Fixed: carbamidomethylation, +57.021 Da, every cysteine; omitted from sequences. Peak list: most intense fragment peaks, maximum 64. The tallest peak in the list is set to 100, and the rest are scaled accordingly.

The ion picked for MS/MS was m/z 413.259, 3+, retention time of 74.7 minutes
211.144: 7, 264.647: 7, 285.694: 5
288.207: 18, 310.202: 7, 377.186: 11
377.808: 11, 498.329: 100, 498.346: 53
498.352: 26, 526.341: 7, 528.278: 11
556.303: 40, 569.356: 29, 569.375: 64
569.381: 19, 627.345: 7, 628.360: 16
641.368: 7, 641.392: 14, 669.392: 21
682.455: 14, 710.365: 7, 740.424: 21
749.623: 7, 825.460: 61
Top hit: VDKNVIAPLLR
How sure: 0.90
Close rivals: -
PTMs: none | Calculated monoisotopic mass: 1236.7554 Da | Share of listed intensity explained: 42% | Source protein: SH3 domain-binding protein 1 (D915_000324, A0A4E0S3F8) | Organism: Fasciola hepatica
Interpreted peaks: 288.207 is y2 +LR, 498.346 is y4 +PL, 569.375 is y5 +A, 682.455 is y6 +I, 556.303 is b5, 669.392 is b6 +I, 740.424 is b7 +A, 641.392 is a6

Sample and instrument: The sample originates from Fasciola hepatica. Sample details: material: extracellular vesicles from excretory-secretory products; time: adult stage, 5 h culture; extract: gravity flow dialysis isolation. Protein digestion was performed with trypsin.